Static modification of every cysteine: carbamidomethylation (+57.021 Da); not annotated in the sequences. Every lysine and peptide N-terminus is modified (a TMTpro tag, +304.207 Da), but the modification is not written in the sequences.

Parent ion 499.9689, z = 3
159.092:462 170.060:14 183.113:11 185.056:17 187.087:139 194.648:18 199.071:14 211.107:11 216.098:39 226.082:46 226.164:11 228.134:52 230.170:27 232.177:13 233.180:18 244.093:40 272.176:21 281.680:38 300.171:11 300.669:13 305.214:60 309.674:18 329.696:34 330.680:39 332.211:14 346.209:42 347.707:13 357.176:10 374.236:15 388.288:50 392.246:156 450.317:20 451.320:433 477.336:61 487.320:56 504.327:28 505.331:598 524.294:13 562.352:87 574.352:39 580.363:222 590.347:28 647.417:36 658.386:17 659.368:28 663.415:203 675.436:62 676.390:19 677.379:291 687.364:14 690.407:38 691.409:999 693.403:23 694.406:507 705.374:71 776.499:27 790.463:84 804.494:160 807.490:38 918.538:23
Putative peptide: SLWINEK
P(correct): 0.99
Calculated mass: 1496.8848 Da
Intensity explained: 84%
Bond coverage: 6 of 6
Species: Mus musculus
Peptide ends: one end was not made by the enzyme
Stretches of unproven order: none
Peak assignments:
  451.320 y(1)
  226.164 y(1)^2
  580.363 y(2)
  694.406 y(3)
  347.707 y(3)^2
  807.490 y(4)
  392.246 b(1)
  505.331 b(2)
  691.409 b(3)
  804.494 b(4)
  918.538 b(5)
  562.352 y(2)-H2O
  281.680 y(2)-H2O^2
  676.390 y(3)-H2O
  677.379 y(3)-NH3
  790.463 y(4)-NH3
  487.320 b(2)-H2O
  477.336 a(2)
  663.415 a(3)
  776.499 a(4)
  216.098 int. NE-CO
  226.082 int. NE-H2O
  228.134 int. IN
  244.093 int. NE
  272.176 int. LW-CO
  300.171 int. LW
  357.176 int. INE
  159.092 imm W
  305.214 tag ion

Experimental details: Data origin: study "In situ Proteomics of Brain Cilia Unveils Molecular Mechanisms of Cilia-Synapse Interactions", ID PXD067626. In terms of species, the sample is from Mus musculus. The enzyme used for digestion was trypsin. Fragmentation type: HCD.